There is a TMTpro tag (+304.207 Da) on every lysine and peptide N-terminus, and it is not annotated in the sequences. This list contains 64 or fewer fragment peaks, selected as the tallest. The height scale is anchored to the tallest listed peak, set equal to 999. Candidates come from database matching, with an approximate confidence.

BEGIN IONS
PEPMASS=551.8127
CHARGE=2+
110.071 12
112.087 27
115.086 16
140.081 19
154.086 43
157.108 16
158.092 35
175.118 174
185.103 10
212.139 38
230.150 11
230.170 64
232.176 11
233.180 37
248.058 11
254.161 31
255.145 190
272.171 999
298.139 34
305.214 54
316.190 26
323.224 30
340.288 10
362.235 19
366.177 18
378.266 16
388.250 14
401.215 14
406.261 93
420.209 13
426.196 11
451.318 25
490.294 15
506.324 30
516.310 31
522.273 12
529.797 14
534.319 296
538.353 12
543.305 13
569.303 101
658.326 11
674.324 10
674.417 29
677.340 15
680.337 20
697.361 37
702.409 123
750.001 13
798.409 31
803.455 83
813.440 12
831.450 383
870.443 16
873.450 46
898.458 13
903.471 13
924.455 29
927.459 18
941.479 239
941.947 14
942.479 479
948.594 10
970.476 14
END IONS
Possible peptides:
* TQPAEPR - strong
Elemental formula: C41[13C]7H80N12[15N]2O15 | Monoisotopic mass: 1101.6103 Da | Protein match: U3 small nucleolar RNA-associated protein 18 homolog (Utp18, Q5SSI6) | Protein positions: 41-47 | Precursor neutral mass: 1101.611 Da
Ion assignments: 112.09 (imm. R-NH3) | 157.11 (y1-H2O) | 158.09 (y1-NH3) | 175.12 (y1) | 254.16 (y2-H2O) | 255.15 (y2-NH3) | 272.17 (y2) | 298.14 (internal PAE) | 305.21 (intact tag) | 378.27 (a1) | 401.22 (y3) | 406.26 (b1) | 426.20 (internal QPAE) | 506.32 (a2) | 516.31 (b2-H2O) | 534.32 (b2) | 569.30 (y5) | 674.42 (a4) | 680.34 (y6-NH3) | 697.36 (y6) | 702.41 (b4) | 803.46 (a5) | 813.44 (b5-H2O) | 831.45 (b5)

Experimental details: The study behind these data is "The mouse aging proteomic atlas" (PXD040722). The origin of the sample is Mus musculus. Recorded for this sample: strain: C57BL/6J; genotype: wild type; mixed in run: ages 6, 15, 24 and 30 months. The peptides result from digestion with trypsin. Spectra were acquired on Orbitrap Fusion Lumos.